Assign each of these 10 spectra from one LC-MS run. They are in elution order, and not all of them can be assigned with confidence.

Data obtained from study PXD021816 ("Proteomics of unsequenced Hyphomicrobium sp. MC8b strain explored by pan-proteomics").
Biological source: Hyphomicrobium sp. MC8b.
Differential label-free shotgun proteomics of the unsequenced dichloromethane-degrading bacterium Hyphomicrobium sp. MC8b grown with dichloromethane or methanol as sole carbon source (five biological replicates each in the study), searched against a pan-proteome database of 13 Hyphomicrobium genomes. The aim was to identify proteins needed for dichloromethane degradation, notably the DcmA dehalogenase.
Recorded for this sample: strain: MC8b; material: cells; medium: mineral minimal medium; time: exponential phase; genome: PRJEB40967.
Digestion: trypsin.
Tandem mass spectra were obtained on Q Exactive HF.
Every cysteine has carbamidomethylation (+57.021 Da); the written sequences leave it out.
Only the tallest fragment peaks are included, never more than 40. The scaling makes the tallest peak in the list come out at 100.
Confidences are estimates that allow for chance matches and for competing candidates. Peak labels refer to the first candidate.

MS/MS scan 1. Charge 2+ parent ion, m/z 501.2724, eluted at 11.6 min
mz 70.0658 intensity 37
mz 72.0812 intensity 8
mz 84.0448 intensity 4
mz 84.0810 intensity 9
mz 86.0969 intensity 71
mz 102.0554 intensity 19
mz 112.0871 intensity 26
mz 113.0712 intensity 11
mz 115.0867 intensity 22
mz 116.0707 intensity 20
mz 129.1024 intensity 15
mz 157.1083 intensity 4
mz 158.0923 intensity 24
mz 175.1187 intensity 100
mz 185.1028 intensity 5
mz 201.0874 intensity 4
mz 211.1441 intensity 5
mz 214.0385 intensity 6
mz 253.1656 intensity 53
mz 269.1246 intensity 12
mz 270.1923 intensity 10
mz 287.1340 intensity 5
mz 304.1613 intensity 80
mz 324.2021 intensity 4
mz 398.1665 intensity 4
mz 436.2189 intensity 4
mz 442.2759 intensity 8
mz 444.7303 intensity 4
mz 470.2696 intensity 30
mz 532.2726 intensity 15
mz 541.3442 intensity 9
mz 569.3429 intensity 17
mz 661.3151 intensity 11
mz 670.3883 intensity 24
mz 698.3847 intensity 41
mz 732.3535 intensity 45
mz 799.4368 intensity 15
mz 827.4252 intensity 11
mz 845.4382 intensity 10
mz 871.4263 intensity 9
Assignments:
| m/z | ion |
|---|---|
| 175.12 | y1+ |
| 304.16 | y2+ |
| 86.10 | L/I immonium |
| 253.17 | b2-NH3+ |
| 732.35 | y6+ |
| 698.38 | b6+ |
| 470.27 | b4+ |
| 112.09 | R-NH3 immonium |
| 158.09 | y1-NH3+ |
| 670.39 | a6+ |
| 102.06 | E immonium |
| 569.34 | b5+ |
| 532.27 | y4+ |
| 661.32 | y5+ |
| 827.43 | b7+ |
| 270.19 | b2+ |
| 871.43 | y7-NH3+ |
| 541.34 | a5+ |
| 72.08 | V immonium |
| 442.28 | a4+ |
| 287.13 | y2-NH3+ |
| 324.20 | b3-NH3+ |
| 444.73 | y7++ |
| 201.09 | int(AE) |
| 436.22 | y7-NH3++ |
| 157.11 | y1-H2O+ |
| 84.04 | E-H2O immonium |
Assignment: LRAEVEER - 0.99
Precursor mass error: +0.1 ppm | Share of listed intensity explained: 79%

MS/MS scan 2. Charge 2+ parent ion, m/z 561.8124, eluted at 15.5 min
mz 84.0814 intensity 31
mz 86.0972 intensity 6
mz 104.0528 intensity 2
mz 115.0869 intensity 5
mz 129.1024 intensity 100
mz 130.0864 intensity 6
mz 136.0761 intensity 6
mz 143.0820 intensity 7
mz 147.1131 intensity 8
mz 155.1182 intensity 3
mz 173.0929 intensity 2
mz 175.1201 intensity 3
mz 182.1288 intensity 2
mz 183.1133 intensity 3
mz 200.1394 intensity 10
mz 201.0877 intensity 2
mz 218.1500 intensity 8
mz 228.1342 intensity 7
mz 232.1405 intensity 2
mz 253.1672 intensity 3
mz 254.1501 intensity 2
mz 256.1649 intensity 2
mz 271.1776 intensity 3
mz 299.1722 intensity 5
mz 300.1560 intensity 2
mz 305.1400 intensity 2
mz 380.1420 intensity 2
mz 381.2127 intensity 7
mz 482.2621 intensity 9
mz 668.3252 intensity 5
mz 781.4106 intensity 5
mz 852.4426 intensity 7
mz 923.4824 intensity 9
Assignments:
| m/z | ion |
|---|---|
| 129.10 | y1-H2O+ |
| 84.08 | K-NH3 immonium |
| 200.14 | b2+ |
| 923.48 | y9+ |
| 482.26 | y4+ |
| 147.11 | y1+ |
| 218.15 | y2+ |
| 381.21 | y3+ |
| 852.44 | y8+ |
| 86.10 | L/I immonium |
| 136.08 | Y immonium |
| 130.09 | y1-NH3+ |
| 668.33 | y6+ |
| 781.41 | y7+ |
| 183.11 | b2-NH3+ |
| 253.17 | b3-H2O+ |
| 271.18 | b3+ |
| 256.16 | int(AAL) |
| 300.16 | int(LAD) |
| 254.15 | b3-NH3+ |
| 182.13 | b2-H2O+ |
Assignment: AKAALADTYAK - 0.99
Precursor mass error: +1.9 ppm | Share of listed intensity explained: 85% | Protein match: Acetyl-coenzyme A carboxylase carboxyl transferase subunit alpha (accA, A0A1I7NRY4)

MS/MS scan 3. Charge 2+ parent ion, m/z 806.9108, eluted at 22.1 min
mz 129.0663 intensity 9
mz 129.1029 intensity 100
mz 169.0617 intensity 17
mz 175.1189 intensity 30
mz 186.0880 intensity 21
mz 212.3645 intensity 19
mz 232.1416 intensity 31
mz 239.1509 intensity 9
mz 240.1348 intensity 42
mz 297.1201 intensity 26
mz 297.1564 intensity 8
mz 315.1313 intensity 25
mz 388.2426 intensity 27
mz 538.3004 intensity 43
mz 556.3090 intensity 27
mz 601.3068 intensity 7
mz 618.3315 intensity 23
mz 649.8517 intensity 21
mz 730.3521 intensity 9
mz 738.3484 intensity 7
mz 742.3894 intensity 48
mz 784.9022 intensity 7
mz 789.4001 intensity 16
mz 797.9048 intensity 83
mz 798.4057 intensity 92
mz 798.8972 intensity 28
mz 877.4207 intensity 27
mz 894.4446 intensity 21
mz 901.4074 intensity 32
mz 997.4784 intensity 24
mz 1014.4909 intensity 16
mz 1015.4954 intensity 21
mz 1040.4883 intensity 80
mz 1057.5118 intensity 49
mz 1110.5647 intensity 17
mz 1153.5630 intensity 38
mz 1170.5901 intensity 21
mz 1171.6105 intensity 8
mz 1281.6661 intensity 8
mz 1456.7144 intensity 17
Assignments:
| m/z | ion |
|---|---|
| 798.41 | p-NH3++ |
| 797.90 | p-H2O++ |
| 1040.49 | y8-NH3+ |
| 1057.51 | y8+ |
| 742.39 | y12++ |
| 538.30 | b5-H2O+ |
| 1153.56 | y9-NH3+ |
| 232.14 | y2+ |
| 175.12 | y1+ |
| 388.24 | y3+ |
| 556.31 | b5+ |
| 877.42 | y7-NH3+ |
| 297.12 | b3-H2O+ |
| 315.13 | b3+ |
| 618.33 | y5+ |
| 186.09 | int(GQ) |
| 649.85 | y10++ |
| 1170.59 | y9+ |
| 894.44 | y7+ |
| 169.06 | b2-H2O+ |
| 730.35 | y6-NH3+ |
| 1281.67 | y10-NH3+ |
| 601.31 | y5-NH3+ |
Assignment: EGQKIYFETERGR - 0.99
Precursor mass error: +4.0 ppm | Share of listed intensity explained: 67% | Protein match: Cold-shock DNA-binding protein family (SAMN04488557_2673, A0A1I7NPY7)

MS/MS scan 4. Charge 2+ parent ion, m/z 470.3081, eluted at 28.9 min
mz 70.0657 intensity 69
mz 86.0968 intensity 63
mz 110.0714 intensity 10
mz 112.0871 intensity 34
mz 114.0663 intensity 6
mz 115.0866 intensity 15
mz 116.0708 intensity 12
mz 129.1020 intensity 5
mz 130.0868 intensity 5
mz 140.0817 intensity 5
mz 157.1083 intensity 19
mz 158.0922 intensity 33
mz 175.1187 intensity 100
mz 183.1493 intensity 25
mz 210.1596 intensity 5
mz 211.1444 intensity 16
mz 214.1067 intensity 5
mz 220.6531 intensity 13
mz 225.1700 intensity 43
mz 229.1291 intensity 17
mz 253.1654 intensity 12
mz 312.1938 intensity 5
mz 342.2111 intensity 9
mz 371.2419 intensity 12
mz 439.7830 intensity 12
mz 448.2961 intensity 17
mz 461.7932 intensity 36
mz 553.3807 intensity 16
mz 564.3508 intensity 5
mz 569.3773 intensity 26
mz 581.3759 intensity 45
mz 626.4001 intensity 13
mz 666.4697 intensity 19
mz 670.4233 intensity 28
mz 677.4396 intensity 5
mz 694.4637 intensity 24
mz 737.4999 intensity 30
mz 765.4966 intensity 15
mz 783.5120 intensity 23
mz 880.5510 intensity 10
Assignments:
| m/z | ion |
|---|---|
| 175.12 | y1+ |
| 70.07 | P immonium |
| 86.10 | L/I immonium |
| 581.38 | b5+ |
| 461.79 | p-NH3++ |
| 112.09 | R-NH3 immonium |
| 158.09 | y1-NH3+ |
| 737.50 | a7+ |
| 670.42 | y6+ |
| 569.38 | y5+ |
| 183.15 | int(PL-CO) |
| 694.46 | b6+ |
| 783.51 | y7+ |
| 157.11 | y1-H2O+ |
| 666.47 | a6+ |
| 229.13 | y2-NH3+ |
| 553.38 | a5+ |
| 211.14 | int(PL) |
| 765.50 | b7+ |
| 371.24 | b3+ |
| 253.17 | b2-NH3+ |
| 342.21 | y3-NH3+ |
| 677.44 | b6-NH3+ |
| 312.19 | int(ITP) |
| 564.35 | b5-NH3+ |
Assignment: RITPLLAR - 0.99
Precursor mass error: -0.9 ppm | Share of listed intensity explained: 80%

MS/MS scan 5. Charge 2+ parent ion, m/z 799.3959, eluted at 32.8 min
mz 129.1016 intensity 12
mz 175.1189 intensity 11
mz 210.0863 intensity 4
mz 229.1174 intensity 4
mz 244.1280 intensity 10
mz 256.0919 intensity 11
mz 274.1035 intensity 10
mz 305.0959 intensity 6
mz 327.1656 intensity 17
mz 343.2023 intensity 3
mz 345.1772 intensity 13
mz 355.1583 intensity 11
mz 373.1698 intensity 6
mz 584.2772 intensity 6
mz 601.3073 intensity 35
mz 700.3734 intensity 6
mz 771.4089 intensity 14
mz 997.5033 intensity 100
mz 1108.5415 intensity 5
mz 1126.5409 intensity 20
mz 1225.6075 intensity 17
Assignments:
| m/z | ion |
|---|---|
| 997.50 | b10+ |
| 601.31 | y5+ |
| 1126.54 | y10+ |
| 1225.61 | y11+ |
| 771.41 | y7+ |
| 345.18 | a4+ |
| 355.16 | b4-H2O+ |
| 256.09 | b3-H2O+ |
| 175.12 | y1+ |
| 274.10 | b3+ |
| 244.13 | int(SGV) |
| 373.17 | b4+ |
| 584.28 | y5-NH3+ |
| 700.37 | y6+ |
| 1108.54 | y10-H2O+ |
| 229.12 | int(VE) |
Assignment: ESGVVEPEAVPNSQR - 0.99
Precursor mass error: +1.8 ppm | Share of listed intensity explained: 87% | Protein match: Acetyl-coenzyme A carboxylase carboxyl transferase subunit beta (accD, A0A1I7MV32)

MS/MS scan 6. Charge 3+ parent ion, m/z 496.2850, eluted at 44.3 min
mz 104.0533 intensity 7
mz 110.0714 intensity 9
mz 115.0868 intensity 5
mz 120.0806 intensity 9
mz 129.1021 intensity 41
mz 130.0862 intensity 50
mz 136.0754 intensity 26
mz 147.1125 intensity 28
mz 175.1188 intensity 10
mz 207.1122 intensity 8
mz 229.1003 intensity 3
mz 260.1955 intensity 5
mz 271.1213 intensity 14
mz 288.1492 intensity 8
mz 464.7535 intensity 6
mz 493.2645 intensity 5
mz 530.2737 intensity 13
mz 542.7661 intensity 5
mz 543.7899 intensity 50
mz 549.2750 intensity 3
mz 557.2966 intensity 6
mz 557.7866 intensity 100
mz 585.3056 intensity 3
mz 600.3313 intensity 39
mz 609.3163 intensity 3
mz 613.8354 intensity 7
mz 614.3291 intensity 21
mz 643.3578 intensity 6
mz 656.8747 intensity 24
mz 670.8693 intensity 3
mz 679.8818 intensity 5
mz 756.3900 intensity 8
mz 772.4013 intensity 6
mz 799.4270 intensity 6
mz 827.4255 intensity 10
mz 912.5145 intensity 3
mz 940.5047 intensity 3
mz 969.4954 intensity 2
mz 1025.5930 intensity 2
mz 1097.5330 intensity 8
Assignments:
| m/z | ion |
|---|---|
| 557.79 | b9++ |
| 130.09 | y1-NH3+ |
| 129.10 | y1-H2O+ |
| 147.11 | y1+ |
| 614.33 | b10++ |
| 271.12 | b2-NH3+ |
| 530.27 | b4+ |
| 1097.53 | b9-NH3+ |
| 288.15 | b2+ |
| 104.05 | M immonium |
| 464.75 | b7++ |
| 643.36 | b5+ |
| 772.40 | b6+ |
| 493.26 | b8++ |
| 260.20 | y2+ |
| 670.87 | b11++ |
| 549.28 | b9-NH3++ |
Assignment: MRLEIERGELLK - 0.99
Precursor mass error: -0.4 ppm | Share of listed intensity explained: 57%

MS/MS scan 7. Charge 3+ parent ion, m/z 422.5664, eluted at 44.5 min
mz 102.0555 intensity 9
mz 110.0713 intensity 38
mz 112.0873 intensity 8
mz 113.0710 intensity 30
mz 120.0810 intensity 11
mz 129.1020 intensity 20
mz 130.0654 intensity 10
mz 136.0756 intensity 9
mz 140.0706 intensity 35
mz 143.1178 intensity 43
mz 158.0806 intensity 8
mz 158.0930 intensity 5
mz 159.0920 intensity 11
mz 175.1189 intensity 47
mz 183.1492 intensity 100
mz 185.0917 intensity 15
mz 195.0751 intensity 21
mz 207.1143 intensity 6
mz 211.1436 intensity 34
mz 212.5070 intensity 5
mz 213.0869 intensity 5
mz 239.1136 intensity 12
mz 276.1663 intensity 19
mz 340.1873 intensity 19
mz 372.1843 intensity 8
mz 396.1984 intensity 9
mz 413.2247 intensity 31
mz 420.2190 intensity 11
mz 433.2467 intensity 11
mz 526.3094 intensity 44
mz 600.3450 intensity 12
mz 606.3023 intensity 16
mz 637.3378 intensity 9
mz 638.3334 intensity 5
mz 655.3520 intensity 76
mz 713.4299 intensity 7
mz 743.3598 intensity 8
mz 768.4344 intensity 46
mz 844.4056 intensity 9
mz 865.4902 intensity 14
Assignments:
| m/z | ion |
|---|---|
| 183.15 | int(LP-CO) |
| 655.35 | y5+ |
| 175.12 | y1+ |
| 768.43 | y6+ |
| 526.31 | y4+ |
| 110.07 | H immonium |
| 211.14 | int(LP) |
| 413.22 | y3+ |
| 340.19 | int(PLE) |
| 276.17 | y2+ |
| 865.49 | y7+ |
| 239.11 | int(HT) |
| 433.25 | y7++ |
| 102.06 | a1+ |
| 396.20 | y3-NH3+ |
| 637.34 | y5-H2O+ |
| 112.09 | R-NH3 immonium |
| 207.11 | y3++ |
| 158.09 | y1-NH3+ |
| 213.09 | b2-H2O+ |
Assignment: ETGLPLEIHTR - 0.99
Precursor mass error: -0.1 ppm | Share of listed intensity explained: 65%

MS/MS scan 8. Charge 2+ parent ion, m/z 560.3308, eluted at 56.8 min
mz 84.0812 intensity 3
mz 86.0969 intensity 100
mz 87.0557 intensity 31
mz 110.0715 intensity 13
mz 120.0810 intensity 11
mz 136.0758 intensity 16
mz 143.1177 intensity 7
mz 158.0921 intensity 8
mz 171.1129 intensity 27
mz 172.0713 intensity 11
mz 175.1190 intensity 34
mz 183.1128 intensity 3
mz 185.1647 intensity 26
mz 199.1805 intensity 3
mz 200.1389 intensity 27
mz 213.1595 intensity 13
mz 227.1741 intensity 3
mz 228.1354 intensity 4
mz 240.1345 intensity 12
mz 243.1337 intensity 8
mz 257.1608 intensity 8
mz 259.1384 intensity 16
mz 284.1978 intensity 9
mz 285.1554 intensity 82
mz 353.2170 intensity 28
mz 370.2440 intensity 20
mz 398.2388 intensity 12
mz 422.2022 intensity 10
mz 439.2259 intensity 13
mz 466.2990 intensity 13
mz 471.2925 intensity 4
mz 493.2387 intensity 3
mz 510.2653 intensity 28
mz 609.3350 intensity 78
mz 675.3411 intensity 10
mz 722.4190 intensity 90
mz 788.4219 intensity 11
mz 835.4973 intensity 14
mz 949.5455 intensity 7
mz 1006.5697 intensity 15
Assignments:
| m/z | ion |
|---|---|
| 86.10 | L/I immonium |
| 722.42 | y6+ |
| 285.16 | b3+ |
| 609.34 | y5+ |
| 175.12 | y1+ |
| 87.06 | N immonium |
| 510.27 | y4+ |
| 171.11 | b2+ |
| 200.14 | int(NI-CO) |
| 185.16 | int(IV-CO) |
| 370.24 | a4+ |
| 259.14 | y2-NH3+ |
| 136.08 | Y immonium |
| 1006.57 | y9+ |
| 835.50 | y7+ |
| 439.23 | y3+ |
| 213.16 | int(IV) |
| 398.24 | b4+ |
| 172.07 | int(GN) |
| 422.20 | y3-NH3+ |
| 284.20 | int(IVA) |
| 257.16 | a3+ |
| 158.09 | y1-NH3+ |
| 949.55 | y8+ |
| 143.12 | a2+ |
| 228.14 | int(NI) |
| 199.18 | int(II-CO) |
| 227.17 | int(II) |
| 493.24 | y4-NH3+ |
Assignment: LGNIIVAYTR - 0.99
Precursor mass error: +2.0 ppm | Share of listed intensity explained: 86%

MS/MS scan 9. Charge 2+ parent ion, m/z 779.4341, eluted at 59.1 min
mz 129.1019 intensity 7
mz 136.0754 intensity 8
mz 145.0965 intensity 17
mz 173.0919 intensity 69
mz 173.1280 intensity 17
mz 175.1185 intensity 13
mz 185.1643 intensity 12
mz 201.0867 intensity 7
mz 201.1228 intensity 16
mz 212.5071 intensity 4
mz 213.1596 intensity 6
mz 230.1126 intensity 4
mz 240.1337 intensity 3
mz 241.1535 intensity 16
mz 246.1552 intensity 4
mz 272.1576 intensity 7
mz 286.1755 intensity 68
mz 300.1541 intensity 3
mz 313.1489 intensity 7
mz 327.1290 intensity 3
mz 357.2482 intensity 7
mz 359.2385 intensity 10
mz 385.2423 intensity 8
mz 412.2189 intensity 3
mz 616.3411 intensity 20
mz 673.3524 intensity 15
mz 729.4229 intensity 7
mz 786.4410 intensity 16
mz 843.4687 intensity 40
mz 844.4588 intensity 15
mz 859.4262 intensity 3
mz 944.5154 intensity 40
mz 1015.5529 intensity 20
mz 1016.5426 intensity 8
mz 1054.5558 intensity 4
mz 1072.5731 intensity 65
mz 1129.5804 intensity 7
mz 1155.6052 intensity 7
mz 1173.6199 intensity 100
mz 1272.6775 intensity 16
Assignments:
| m/z | ion |
|---|---|
| 1173.62 | y13+ |
| 173.09 | b2+ |
| 286.18 | b3+ |
| 1072.57 | y12+ |
| 843.47 | y9+ |
| 944.52 | y10+ |
| 616.34 | y6+ |
| 1015.55 | y11+ |
| 173.13 | int(VT-CO) |
| 145.10 | a2+ |
| 201.12 | int(VT) |
| 1272.68 | y14+ |
| 786.44 | y8+ |
| 175.12 | y1+ |
| 185.16 | int(LV-CO) |
| 359.24 | y3+ |
| 385.24 | b4+ |
| 357.25 | a4+ |
| 201.09 | int(AE) |
| 1155.61 | y13-H2O+ |
| 729.42 | y7+ |
| 213.16 | int(LV) |
| 246.16 | y2+ |
| 1054.56 | y12-H2O+ |
| 230.11 | int(TGA) |
Assignment: TALVTGATGGLGAEIAR - 0.50; or TALVTGATGGIGAEIAR - 0.50

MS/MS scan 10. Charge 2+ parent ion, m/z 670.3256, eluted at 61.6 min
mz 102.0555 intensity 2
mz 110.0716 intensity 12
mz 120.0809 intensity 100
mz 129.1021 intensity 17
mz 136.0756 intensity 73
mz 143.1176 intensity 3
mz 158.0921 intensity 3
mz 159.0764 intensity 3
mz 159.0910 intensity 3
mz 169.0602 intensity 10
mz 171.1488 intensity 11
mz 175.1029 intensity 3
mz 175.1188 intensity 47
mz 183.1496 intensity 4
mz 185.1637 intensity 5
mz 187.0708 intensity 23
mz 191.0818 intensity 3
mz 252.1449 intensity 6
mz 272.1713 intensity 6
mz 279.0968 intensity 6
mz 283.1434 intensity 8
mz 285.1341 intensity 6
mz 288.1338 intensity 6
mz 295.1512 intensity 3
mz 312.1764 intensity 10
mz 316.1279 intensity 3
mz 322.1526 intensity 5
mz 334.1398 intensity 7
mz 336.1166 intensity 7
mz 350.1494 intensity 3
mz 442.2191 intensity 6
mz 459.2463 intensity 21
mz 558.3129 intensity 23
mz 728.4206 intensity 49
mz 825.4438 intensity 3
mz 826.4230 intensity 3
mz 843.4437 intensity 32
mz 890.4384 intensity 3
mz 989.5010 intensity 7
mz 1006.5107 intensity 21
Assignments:
| m/z | ion |
|---|---|
| 120.08 | F immonium |
| 136.08 | Y immonium |
| 728.42 | y6+ |
| 175.12 | y1+ |
| 843.44 | y7+ |
| 187.07 | b2+ |
| 558.31 | y4+ |
| 459.25 | y3+ |
| 1006.51 | y8+ |
| 110.07 | H immonium |
| 312.18 | y2+ |
| 169.06 | b2-H2O+ |
| 334.14 | b3+ |
| 336.12 | int(YDG) |
| 285.13 | int(FH) |
| 442.22 | y3-NH3+ |
| 279.10 | int(YD) |
| 159.08 | a2+ |
| 295.15 | y2-NH3+ |
| 826.42 | y7-NH3+ |
| 158.09 | y1-NH3+ |
| 316.13 | b3-H2O+ |
| 825.44 | y7-H2O+ |
| 102.06 | a1+ |
Assignment: EGFYDGIVFHR - 0.99
Precursor mass error: +0.7 ppm | Share of listed intensity explained: 84% | Protein match: Peptidyl-prolyl cis-trans isomerase (HYPDE_33783, N0B4I2)